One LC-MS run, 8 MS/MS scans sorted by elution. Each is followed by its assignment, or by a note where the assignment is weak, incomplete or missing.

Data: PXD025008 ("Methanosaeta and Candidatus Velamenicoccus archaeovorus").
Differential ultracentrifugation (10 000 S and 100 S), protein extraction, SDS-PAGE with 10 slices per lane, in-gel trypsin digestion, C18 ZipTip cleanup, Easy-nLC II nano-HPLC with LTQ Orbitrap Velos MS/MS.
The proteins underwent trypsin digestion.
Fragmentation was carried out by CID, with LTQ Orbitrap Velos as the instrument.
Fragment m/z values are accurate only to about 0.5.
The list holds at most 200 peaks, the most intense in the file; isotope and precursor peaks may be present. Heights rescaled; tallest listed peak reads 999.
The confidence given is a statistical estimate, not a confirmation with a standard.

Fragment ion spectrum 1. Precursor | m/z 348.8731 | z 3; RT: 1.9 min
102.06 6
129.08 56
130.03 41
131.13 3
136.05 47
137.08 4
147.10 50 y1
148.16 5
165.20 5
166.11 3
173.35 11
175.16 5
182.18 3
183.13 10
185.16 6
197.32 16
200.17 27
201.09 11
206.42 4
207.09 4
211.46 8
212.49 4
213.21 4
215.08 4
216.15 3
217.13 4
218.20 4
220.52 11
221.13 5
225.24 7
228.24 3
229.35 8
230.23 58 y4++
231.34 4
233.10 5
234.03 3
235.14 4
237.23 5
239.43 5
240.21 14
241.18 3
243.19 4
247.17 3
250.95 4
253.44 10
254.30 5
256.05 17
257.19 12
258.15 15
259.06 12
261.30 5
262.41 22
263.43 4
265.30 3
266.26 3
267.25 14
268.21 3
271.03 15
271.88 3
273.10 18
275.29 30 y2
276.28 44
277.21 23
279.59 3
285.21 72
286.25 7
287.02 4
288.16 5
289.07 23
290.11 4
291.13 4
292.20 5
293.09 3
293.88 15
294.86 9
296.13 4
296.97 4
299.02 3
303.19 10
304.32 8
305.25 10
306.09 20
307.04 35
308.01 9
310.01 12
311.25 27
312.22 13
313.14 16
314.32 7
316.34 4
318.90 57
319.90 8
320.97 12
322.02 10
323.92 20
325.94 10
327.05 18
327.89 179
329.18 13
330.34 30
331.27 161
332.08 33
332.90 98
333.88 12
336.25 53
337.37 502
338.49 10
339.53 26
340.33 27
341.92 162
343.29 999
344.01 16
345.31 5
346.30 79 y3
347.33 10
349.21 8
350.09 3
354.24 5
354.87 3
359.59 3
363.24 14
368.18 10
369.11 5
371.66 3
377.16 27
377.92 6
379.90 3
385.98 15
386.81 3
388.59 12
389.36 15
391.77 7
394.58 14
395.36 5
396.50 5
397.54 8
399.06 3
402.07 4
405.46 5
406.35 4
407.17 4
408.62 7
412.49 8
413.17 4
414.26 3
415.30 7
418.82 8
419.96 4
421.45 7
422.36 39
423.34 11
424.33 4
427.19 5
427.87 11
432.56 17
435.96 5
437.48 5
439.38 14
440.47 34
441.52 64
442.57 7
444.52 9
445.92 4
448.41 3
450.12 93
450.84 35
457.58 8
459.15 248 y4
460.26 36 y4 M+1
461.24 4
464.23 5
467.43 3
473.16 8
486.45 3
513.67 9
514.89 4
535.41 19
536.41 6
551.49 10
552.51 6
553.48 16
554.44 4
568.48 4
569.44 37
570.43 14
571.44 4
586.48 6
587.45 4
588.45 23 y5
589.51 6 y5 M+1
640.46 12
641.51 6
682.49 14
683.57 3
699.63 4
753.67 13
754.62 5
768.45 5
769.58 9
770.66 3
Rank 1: KKAEELAQK (99%)
Elemental formula: C45H81N13O15; Monoisotopic mass: 1043.5975 Da; Backbone bonds with an ion: 5 of 8; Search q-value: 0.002

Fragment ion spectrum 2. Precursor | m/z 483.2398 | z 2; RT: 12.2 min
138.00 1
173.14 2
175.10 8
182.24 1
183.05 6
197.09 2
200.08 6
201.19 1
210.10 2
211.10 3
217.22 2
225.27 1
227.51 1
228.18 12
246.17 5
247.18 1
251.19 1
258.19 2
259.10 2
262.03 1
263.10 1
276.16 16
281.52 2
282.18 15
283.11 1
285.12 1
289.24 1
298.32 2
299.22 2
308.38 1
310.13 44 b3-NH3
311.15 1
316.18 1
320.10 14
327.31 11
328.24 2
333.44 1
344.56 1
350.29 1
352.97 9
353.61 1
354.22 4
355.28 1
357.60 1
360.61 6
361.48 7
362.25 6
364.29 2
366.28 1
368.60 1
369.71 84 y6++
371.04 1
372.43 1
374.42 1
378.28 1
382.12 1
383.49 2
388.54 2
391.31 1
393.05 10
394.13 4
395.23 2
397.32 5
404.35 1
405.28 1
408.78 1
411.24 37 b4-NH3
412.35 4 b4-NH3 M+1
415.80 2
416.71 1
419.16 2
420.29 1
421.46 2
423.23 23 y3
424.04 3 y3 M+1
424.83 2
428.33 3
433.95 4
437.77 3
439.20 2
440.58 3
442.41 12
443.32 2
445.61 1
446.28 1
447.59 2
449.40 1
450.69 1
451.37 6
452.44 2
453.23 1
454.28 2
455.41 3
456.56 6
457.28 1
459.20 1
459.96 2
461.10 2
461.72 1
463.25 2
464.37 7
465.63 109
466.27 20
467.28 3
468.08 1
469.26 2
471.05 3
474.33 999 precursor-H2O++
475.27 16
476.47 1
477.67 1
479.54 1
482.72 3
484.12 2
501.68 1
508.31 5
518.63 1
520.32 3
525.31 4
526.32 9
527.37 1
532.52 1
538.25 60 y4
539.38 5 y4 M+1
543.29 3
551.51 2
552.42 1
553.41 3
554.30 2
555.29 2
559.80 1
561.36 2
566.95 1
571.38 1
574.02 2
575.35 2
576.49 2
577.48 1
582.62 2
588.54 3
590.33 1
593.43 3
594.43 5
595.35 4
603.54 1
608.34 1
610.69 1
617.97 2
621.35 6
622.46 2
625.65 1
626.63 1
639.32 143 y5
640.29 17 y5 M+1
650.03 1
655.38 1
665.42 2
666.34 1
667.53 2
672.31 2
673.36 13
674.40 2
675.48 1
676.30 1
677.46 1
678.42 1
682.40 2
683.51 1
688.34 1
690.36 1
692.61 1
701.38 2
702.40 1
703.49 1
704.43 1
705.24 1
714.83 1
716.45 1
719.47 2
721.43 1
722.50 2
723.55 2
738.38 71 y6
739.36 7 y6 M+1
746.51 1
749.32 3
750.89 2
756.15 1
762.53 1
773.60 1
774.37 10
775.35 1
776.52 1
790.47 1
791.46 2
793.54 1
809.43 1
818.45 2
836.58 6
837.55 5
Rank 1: QVVTDM[+15.9949]TR (99%)
Elemental formula: C38H68N12O15S; Monoisotopic mass: 964.4648 Da; Backbone bonds with an ion: 4 of 7; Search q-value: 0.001

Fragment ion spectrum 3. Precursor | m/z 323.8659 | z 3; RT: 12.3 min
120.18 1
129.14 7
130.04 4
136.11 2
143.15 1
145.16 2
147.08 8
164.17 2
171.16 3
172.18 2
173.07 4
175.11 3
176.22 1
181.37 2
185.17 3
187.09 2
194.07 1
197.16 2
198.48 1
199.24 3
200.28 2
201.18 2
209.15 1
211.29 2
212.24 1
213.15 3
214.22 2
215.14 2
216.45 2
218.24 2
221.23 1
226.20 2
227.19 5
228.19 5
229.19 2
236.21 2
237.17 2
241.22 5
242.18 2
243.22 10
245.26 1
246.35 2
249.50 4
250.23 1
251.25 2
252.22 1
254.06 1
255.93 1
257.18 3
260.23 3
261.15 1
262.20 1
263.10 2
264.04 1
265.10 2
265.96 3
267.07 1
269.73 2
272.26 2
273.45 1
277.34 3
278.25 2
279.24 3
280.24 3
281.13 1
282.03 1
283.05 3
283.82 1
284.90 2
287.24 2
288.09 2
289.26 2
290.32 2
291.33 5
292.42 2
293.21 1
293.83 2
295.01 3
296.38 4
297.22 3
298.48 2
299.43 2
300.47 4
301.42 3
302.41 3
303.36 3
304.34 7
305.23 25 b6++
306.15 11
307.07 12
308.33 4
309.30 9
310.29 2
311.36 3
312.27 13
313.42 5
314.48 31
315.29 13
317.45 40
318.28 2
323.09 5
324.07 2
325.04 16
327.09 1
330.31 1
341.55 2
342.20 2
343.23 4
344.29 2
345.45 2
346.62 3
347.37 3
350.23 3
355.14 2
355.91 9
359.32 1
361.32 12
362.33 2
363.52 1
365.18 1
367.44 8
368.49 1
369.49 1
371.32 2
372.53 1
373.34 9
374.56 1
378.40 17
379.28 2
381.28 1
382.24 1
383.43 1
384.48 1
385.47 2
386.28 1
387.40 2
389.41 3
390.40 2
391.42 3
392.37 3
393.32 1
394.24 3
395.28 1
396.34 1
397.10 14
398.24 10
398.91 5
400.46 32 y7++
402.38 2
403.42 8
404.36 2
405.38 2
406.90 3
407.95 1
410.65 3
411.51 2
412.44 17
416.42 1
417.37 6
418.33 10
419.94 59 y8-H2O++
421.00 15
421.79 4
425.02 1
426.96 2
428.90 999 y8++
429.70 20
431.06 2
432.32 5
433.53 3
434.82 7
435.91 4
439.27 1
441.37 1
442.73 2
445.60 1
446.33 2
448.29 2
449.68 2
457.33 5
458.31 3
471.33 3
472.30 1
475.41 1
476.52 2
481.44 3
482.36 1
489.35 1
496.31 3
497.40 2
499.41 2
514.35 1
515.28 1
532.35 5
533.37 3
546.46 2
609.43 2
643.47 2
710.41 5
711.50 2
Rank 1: IGRPGQTLK (95%)
Elemental formula: C42H76N14O12; Monoisotopic mass: 968.5767 Da; Backbone bonds with an ion: 3 of 8; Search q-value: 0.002

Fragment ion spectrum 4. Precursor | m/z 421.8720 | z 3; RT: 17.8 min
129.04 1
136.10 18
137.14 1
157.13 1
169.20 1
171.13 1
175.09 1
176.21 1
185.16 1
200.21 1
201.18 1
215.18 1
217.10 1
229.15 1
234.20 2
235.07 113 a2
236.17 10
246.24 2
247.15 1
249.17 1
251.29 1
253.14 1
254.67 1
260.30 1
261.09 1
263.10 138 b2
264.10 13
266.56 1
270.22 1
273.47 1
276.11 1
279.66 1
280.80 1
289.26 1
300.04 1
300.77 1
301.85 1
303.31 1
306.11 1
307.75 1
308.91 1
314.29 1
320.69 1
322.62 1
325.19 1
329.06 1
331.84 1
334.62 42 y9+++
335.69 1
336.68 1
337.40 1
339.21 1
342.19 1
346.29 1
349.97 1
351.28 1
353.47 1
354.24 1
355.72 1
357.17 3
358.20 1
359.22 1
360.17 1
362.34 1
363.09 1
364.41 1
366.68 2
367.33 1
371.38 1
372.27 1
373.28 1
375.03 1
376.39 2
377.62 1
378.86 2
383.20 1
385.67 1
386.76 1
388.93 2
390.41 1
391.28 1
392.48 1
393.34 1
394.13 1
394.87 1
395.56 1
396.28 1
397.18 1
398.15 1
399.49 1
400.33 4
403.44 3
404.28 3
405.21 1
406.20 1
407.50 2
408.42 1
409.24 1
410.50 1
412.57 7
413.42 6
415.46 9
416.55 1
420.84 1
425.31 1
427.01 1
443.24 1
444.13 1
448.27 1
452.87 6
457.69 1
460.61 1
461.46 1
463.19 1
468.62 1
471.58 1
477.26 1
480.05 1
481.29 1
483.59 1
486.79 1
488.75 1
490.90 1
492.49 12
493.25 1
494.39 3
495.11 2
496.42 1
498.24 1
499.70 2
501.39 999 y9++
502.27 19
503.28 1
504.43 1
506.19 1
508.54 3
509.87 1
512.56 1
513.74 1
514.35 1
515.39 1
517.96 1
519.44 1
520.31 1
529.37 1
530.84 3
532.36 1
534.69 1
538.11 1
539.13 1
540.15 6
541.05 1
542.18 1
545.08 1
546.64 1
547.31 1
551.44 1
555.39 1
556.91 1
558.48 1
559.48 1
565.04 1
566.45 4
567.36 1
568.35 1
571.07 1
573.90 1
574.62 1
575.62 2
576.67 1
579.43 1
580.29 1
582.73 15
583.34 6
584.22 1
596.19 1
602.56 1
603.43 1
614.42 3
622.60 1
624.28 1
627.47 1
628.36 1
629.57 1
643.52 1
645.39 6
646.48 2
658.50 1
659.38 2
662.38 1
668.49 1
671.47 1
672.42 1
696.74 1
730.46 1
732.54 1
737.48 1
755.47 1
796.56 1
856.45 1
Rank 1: VYPGSDHPYTK (60%)

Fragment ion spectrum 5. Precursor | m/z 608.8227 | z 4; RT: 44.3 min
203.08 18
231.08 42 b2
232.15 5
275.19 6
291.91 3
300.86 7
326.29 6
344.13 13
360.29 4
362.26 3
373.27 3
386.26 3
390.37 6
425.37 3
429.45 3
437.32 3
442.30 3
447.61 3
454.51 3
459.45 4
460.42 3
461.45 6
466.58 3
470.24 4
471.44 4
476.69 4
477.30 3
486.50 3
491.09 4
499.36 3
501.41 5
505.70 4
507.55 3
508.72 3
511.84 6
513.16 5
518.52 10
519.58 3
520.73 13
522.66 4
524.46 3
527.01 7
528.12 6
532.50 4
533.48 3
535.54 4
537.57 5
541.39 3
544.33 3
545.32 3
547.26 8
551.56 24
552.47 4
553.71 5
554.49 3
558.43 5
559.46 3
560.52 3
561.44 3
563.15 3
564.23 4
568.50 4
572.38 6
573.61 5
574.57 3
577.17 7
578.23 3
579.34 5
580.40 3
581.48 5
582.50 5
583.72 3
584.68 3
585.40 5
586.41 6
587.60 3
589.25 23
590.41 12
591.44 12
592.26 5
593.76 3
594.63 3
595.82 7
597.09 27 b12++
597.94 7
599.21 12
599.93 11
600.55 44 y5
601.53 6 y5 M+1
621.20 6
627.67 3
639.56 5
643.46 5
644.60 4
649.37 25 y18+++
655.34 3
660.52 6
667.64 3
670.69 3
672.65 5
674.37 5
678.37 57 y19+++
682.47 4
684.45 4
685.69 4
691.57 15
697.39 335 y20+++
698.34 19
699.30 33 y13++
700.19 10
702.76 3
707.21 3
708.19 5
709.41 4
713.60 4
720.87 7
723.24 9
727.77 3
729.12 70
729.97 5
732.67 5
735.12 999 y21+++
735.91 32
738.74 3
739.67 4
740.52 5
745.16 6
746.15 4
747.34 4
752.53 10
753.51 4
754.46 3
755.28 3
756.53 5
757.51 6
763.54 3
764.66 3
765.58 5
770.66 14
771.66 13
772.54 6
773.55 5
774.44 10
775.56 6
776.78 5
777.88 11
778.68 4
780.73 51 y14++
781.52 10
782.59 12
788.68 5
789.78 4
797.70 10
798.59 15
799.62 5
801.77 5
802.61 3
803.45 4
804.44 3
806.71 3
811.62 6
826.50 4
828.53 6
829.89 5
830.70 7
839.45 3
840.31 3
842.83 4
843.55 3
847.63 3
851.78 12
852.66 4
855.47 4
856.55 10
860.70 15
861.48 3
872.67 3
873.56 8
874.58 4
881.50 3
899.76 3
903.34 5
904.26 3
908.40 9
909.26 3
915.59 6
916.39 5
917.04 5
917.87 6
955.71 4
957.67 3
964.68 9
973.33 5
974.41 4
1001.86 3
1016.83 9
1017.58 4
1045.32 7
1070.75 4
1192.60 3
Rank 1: TELGSDGNVYGVKDQVGIPLDKK (99%)
Elemental formula: C106H174N28O37; Monoisotopic mass: 2431.2595 Da; Backbone bonds with an ion: 8 of 22; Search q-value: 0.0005

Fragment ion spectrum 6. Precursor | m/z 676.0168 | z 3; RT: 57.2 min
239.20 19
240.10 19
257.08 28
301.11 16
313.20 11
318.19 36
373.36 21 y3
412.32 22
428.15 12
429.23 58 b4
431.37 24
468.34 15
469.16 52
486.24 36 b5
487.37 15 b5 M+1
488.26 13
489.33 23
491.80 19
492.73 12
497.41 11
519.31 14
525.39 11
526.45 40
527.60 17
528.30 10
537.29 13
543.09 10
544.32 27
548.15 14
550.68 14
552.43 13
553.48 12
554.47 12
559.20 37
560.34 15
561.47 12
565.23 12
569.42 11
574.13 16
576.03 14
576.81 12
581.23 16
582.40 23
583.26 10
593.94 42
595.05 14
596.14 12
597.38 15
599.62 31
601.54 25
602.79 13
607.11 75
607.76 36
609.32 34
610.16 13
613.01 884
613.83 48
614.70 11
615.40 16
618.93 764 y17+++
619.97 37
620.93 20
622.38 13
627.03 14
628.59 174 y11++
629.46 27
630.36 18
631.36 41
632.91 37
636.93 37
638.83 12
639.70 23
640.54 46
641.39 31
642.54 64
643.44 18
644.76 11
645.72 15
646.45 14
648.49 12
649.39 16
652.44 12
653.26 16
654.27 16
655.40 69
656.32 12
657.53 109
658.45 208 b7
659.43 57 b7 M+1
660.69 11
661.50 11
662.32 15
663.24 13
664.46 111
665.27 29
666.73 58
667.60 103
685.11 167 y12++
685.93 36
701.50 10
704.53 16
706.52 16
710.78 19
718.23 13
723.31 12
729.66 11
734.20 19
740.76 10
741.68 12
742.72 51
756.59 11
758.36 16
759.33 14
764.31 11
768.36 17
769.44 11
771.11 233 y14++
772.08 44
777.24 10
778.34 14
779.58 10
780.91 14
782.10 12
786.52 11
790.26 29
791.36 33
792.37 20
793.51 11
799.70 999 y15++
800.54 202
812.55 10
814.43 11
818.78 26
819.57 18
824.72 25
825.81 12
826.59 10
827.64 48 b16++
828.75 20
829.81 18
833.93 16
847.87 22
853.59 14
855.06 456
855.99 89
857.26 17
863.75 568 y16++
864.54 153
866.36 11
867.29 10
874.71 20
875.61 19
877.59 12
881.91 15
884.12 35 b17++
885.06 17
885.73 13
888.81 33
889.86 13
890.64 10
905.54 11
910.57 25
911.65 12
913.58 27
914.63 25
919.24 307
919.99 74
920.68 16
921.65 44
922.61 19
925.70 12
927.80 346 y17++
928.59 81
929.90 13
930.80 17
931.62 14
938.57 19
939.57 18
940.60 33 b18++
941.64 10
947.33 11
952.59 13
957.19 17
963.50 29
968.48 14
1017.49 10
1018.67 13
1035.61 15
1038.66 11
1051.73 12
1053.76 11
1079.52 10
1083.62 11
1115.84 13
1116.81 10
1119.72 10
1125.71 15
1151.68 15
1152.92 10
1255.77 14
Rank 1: TAQQGGDLGFHQNLADLIK (99%)
Elemental formula: C88H140N26O29; Monoisotopic mass: 2025.0280 Da; Backbone bonds with an ion: 9 of 18; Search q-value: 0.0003

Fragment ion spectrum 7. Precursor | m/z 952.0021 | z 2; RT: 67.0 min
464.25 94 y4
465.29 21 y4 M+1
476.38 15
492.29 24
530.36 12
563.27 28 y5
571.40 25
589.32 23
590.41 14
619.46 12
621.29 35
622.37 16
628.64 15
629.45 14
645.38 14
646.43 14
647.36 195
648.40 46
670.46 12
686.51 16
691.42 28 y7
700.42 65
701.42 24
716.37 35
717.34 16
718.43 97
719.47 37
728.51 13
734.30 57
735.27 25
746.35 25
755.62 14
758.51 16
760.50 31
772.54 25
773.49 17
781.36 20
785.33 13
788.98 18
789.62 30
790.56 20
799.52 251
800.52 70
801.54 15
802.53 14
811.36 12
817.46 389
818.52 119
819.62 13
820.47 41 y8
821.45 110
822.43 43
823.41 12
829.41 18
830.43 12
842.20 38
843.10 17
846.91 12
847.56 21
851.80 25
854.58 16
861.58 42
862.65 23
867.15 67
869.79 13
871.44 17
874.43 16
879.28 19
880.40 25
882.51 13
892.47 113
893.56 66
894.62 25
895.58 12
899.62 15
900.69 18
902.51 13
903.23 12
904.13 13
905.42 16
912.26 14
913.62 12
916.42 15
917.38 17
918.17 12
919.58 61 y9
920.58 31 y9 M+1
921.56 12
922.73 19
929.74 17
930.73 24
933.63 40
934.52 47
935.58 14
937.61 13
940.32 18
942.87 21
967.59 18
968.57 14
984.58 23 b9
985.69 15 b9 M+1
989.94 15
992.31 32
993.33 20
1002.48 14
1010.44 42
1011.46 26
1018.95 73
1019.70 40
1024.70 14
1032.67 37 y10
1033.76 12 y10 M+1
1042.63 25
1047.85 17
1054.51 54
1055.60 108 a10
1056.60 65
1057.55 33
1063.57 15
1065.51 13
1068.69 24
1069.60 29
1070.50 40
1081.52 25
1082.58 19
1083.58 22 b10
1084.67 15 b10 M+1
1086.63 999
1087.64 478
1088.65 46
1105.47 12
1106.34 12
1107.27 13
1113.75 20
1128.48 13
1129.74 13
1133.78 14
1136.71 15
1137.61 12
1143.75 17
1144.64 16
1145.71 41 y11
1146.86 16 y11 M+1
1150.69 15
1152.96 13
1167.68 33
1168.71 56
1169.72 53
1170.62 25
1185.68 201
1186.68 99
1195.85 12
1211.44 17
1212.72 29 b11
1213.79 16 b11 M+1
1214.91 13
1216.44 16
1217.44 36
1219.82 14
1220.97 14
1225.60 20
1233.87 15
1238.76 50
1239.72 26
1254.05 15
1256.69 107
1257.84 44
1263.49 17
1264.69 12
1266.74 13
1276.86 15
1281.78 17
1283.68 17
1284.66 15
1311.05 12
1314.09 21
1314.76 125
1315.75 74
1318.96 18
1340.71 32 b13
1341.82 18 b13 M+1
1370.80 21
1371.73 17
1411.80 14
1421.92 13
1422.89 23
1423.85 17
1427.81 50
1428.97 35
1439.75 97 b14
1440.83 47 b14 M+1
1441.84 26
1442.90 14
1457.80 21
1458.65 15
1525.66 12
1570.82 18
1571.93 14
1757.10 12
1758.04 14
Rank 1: VDLANNMLIVEGAVPGYK (90%)
Elemental formula: C85H139N21O26S; Monoisotopic mass: 1901.9921 Da; Backbone bonds with an ion: 7 of 17; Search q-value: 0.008

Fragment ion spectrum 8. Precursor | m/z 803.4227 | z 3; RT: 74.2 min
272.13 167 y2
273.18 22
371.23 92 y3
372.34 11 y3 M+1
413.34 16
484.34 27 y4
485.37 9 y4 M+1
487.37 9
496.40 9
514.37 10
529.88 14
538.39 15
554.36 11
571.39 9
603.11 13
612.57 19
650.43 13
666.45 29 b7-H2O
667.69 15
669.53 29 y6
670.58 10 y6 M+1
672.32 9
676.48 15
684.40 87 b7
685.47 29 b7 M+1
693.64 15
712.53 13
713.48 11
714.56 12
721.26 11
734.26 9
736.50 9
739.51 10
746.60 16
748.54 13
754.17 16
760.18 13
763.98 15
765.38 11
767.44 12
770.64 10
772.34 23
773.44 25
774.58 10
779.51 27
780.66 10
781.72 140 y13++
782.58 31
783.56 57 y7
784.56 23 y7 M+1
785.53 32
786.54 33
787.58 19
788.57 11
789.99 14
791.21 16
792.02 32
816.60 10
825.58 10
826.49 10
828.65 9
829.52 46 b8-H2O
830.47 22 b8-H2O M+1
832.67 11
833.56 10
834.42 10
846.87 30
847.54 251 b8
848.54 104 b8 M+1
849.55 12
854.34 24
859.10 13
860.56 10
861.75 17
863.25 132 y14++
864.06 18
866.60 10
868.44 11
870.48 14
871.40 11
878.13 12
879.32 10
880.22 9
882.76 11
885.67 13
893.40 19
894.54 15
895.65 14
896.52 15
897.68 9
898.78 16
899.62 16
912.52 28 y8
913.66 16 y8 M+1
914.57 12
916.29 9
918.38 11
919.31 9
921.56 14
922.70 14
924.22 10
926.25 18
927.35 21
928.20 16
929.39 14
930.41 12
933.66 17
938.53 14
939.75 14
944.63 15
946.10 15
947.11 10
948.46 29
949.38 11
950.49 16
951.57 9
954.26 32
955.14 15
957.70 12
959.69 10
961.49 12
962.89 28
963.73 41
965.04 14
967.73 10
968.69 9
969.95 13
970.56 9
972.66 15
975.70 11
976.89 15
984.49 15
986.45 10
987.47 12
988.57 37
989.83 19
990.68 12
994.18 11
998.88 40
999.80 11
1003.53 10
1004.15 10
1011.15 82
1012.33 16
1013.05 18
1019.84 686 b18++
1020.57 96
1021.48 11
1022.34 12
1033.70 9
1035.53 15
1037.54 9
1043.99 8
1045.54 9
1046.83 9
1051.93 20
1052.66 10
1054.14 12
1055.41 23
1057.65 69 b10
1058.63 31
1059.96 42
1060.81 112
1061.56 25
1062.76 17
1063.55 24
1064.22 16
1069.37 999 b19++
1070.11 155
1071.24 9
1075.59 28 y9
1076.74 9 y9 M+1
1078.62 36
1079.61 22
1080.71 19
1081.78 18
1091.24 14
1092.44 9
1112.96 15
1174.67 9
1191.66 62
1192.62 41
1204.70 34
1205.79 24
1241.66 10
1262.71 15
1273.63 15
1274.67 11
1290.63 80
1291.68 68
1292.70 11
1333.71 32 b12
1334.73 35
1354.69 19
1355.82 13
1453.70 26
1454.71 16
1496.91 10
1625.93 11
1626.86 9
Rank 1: LAVETGLYPIFEYENGQLVPR (99%)
Elemental formula: C112H170N26O33; Monoisotopic mass: 2407.2424 Da; Backbone bonds with an ion: 10 of 20; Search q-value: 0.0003